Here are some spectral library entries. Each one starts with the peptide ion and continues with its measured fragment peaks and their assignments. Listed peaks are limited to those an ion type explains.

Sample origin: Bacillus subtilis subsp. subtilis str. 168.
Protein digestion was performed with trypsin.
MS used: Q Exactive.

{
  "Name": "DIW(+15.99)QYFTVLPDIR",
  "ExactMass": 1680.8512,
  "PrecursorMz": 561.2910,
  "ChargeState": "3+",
  "data": [[120.081, 211, "imm F"], [136.076, 77, "imm Y"], [175.119, 113, "y1"], [201.124, 406, "a2"], [213.087, 42, "internal PD"], [229.119, 40, "b2"], [288.203, 1000, "y2"], [331.140, 201, "internal W(+15.99)Q"], [403.232, 35, "y3"], [431.193, 51, "b3"], [483.258, 62, "y4-17"], [500.284, 671, "y4"], [559.252, 54, "b4"], [613.370, 140, "y5"], [712.435, 70, "y6"], [722.318, 43, "b5"], [813.481, 60, "y7"]]
}
Conf.: 0.90